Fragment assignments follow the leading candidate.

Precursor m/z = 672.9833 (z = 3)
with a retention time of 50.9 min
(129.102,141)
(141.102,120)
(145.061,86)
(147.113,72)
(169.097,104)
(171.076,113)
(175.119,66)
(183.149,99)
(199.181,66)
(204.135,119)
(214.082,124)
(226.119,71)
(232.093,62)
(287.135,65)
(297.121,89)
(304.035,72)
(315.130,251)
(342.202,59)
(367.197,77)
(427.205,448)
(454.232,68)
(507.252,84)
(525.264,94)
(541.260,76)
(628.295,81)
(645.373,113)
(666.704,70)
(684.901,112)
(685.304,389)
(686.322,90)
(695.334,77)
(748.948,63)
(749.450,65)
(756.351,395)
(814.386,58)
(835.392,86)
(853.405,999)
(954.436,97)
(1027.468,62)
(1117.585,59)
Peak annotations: 853.405 [y9] | 427.205 [y9²⁺] | 756.351 [y8] | 315.130 [b4-H2O] | 129.102 [y1-H2O] | 214.082 [b3-H2O] | 141.102 [PA-CO internal] | 204.135 [y2] | 169.097 [PA internal] | 525.264 [b6-H2O] | 835.392 [y9-H2O] | 145.061 [b2] | 628.295 [y6] | 367.197 [y3] | 541.260 [y5] | 147.113 [y1] | 226.119 [PAG internal] | 454.232 [y4] | 232.093 [b3]
First choice: SGSTPLGSSTSTTPAGSSSYGK (secure)
Modified residues: none | Precursor error: -0.1 ppm | Share of listed intensity explained: 64% | Bonds covered: 10 of 21 | From protein: Pyruvate flavodoxin oxidoreductase subunit beta (porB, A0AAI8ML96) | Position in protein: 150-171 | Residues whose order the peaks leave open: S1-G2, T4-T13, A15-G16

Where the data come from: The sample material stems from Helicobacter cinaedi CCUG 18818 = ATCC BAA-847. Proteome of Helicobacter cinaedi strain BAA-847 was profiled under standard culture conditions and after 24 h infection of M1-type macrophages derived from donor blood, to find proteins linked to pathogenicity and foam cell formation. Sample details: strain: ATCC BAA-847. Proteins were cut into peptides with trypsin. Instrument = Q Exactive HF.